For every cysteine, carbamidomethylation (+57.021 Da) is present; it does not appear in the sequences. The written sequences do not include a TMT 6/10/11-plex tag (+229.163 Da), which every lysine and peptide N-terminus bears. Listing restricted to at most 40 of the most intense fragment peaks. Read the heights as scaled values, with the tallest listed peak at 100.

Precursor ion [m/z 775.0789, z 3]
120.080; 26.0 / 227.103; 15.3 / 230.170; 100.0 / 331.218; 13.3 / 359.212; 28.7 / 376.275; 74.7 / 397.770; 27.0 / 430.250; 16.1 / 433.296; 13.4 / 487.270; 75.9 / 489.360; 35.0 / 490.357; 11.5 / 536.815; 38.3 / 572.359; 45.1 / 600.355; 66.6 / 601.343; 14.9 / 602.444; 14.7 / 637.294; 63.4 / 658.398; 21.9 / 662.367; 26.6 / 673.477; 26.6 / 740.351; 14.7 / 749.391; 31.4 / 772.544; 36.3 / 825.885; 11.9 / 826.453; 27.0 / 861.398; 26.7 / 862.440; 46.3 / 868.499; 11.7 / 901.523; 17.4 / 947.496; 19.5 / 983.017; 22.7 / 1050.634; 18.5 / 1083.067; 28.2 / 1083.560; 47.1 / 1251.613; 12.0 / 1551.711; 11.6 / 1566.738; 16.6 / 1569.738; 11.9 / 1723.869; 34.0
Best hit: EAGIPEFYDYDVALIK + a sodium ion in place of a proton (+21.982 Da) (site open) - 90%
Protein: Complement factor B (CFB, P00751) | Location: 566-581 | Measured neutral mass: 2322.215 Da
Assigned peaks: cleaved tag (230.170); b3 (487.270); y1 (376.275); b4 (600.355); y12++ (862.440); a4 (572.359); y7++ (536.815); y5 (772.544); y2 (489.360); y12 (1723.869); y10++ (749.391); b1 (359.212); b6 (826.453); y4 (673.477); imm. F (120.080); y15++ (983.017); y14++ (947.496); b2 (430.250); int PE (227.103); y3 (602.444); a1 (331.218); b9 (1251.613)

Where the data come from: Sample source (organism): Homo sapiens. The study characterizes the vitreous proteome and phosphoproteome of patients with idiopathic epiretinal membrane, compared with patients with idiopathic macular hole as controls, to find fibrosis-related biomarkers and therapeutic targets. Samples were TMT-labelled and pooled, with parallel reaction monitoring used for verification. The peptides result from digestion with trypsin. Note that the data were acquired on Orbitrap Exploris 480 with HCD fragmentation.